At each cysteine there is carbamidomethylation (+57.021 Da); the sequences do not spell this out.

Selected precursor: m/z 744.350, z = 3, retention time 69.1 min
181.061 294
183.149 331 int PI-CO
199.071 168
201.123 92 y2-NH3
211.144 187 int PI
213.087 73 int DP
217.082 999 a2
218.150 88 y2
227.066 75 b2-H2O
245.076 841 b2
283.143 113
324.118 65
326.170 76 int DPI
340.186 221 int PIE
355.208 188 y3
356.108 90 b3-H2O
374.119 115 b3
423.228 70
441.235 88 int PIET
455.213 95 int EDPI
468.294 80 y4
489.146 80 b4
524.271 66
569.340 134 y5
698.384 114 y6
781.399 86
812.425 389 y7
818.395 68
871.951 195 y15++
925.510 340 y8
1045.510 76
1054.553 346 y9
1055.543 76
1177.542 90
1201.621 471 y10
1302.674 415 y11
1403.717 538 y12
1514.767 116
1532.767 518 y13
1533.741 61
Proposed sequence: DEEDPIETTFELNETLHAK
Match confidence: 0.99
PTMs: none
Formula: C96H147N23O38
Theoretical neutral mass: 2230.0277 Da
Matched intensity: 84%
Bond coverage: 15 of 18
Protein match: Prefoldin subunit 3 (SMACR_03704, A0A8S9A2M7)
Residues: 95-113
Taxon: Sordaria macrospora
Measured neutral mass: 2230.028 Da
Order not fixed by the main ion series: D1-E2, P5-I6, A18-K19

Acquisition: Taxonomy: Sordaria macrospora. The sample: strain: R19027 (wild type); genotype: wild type; genome: PRJNA391581; material: mycelium; time: 7 days; medium: BMM liquid medium; method: trypsin digestion, pH 8. Proteins were proteolysed with trypsin.